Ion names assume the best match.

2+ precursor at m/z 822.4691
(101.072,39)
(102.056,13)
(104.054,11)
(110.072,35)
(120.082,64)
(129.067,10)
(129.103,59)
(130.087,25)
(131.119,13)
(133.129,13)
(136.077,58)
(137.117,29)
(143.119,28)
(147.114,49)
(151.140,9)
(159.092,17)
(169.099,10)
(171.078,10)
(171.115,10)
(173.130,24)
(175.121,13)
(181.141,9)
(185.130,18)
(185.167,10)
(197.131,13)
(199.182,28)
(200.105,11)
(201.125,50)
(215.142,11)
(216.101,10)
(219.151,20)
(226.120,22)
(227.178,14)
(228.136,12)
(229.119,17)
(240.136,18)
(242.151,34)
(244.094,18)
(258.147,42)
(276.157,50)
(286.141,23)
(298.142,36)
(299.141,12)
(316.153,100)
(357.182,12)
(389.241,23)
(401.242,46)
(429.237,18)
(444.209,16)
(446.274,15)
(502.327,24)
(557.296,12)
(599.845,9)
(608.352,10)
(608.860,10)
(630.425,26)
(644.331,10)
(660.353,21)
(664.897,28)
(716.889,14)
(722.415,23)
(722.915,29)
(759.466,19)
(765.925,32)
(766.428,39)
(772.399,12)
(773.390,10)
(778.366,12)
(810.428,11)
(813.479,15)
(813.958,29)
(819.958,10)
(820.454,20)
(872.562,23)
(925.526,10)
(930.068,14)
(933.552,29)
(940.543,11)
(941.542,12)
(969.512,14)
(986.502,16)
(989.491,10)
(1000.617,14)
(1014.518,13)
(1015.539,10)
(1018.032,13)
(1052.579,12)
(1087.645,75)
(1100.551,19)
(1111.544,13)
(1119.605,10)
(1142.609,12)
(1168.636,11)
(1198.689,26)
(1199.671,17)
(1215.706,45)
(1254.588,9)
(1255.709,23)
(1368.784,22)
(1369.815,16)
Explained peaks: 101.072 = Q immonium | 102.056 = E immonium | 129.103 = y1-H2O | 130.087 = y1-NH3 | 147.114 = y1 | 173.130 = a2 | 199.182 = int LI-CO | 201.125 = b2 | 216.101 = int QS | 227.178 = int LI | 229.119 = int DI | 242.151 = int IQ | 258.147 = y2-H2O | 276.157 = y2 | 298.142 = b3-H2O | 316.153 = b3 | 357.182 = int DIQ | 389.241 = y3 | 401.242 = a4 | 429.237 = b4 | 444.209 = int SDIQ | 502.327 = y4 | 557.296 = b5 | 599.845 = y10-NH3++ | 608.352 = y10++ | 630.425 = y5 | 644.331 = b6 | 664.897 = y11++ | 722.415 = y12++ | 722.915 = y12++ 13C | 759.466 = y6 | 765.925 = y13++ | 766.428 = y13++ 13C | 772.399 = b7 | 813.958 = precursor-NH3++ | 872.562 = y7 | 1000.617 = y8 | 1014.518 = b9 | 1087.645 = y9 | 1142.609 = b10 | 1198.689 = y10-NH3 | 1215.706 = y10 | 1255.709 = b11 | 1368.784 = b12
Peptide matches:
1) ISDIQSQLEKLIEK, probability 0.99
Elemental formula: C72H126N18O25; Calculated monoisotopic mass: 1642.9142 Da; Precursor error: +5.8 ppm; Matched intensity: 58%; Precursor neutral mass: 1642.924 Da; Residues the ladder does not order: none

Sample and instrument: Species of origin: Homo sapiens. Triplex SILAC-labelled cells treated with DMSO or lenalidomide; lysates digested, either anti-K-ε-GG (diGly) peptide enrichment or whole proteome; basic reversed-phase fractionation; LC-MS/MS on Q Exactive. Recorded for this sample: extract: whole proteome; method: triplex SILAC (light/medium/heavy), basic reversed-phase fractionation, Q Exactive; silac mix: light DMSO, medium lenalidomide 1 uM, heavy lenalidomide 10 uM; fraction: 18. Digestion of the proteins employed trypsin. MS/MS fragmentation: HCD.